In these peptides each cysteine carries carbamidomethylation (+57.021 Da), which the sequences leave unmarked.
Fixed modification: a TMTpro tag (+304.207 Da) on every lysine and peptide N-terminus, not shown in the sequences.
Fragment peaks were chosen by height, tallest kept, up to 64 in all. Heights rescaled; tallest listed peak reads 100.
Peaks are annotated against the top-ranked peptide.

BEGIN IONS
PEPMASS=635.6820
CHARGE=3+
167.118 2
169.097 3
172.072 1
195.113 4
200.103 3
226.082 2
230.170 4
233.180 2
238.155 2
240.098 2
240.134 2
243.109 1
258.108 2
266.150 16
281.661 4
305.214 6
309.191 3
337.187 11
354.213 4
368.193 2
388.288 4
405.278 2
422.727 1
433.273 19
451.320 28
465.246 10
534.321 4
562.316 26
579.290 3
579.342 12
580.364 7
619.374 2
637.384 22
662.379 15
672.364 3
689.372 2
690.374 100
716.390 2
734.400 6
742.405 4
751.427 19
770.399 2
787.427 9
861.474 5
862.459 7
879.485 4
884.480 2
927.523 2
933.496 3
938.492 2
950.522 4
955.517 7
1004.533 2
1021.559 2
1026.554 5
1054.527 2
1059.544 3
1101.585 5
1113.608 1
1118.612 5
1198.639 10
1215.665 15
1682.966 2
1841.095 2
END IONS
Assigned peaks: 690.374 is b3+, 451.320 is y1+, 562.316 is b2+, 637.384 is y3+, 433.273 is b1+, 751.427 is y4+, 266.150 is int PPA, 1215.665 is y9+, 662.379 is a3+, 337.187 is int PPAA, 1198.639 is y9-NH3+, 465.246 is int PPAAQ, 787.427 is b4+, 580.364 is y2+, 862.459 is y5-NH3+, 955.517 is b6+, 305.214 is cleaved tag, 734.400 is y4-NH3+, 1026.554 is b7+, 1118.612 is y8+, 861.474 is y5-H2O+, 1101.585 is y8-NH3+, 195.113 is int PP, 879.485 is y5+, 534.321 is a2+, 950.522 is y6+, 672.364 is y10++, 200.103 is int AQ, 933.496 is y6-NH3+, 579.290 is int PPAAQN, 169.097 is int PA, 770.399 is b4-NH3+, 240.134 is int PAA, 167.118 is int PP-CO, 927.523 is a6+, 368.193 is int PAAQ, 240.098 is int EQ-H2O, 405.278 is a1+, 938.492 is b6-NH3+, 884.480 is b5+, 619.374 is y3-H2O+, 1021.559 is y7+, 1004.533 is y7-NH3+, 258.108 is int EQ, 243.109 is int QN, 172.072 is int NG
Suggested sequence: QEQPPAAQNGEK
Est. probability: 99%
Modified residues: only the fixed ones
Formula: C69[13C]14H135N19[15N]4O27
Error: -0.4 ppm
Matched intensity: 88%
Bond coverage: 11 of 11
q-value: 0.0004
Protein: mRNA(cytosine(6666)) deaminase (APOBEC2, A0A9F2QAQ6)
Protein positions: 5-16
Protein's organism: Python bivittatus
Order not fixed by the main ion series: none

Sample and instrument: The sample derives from Python bivittatus. Conditions of this sample: material: heart ventricle tissue; mixed: pooled feeding timepoints (TMT multiplex). The proteins underwent trypsin digestion. Instrument used: Q Exactive HF-X. Processing: isotope clusters collapsed and converted to charge 1; other peaks left as measured.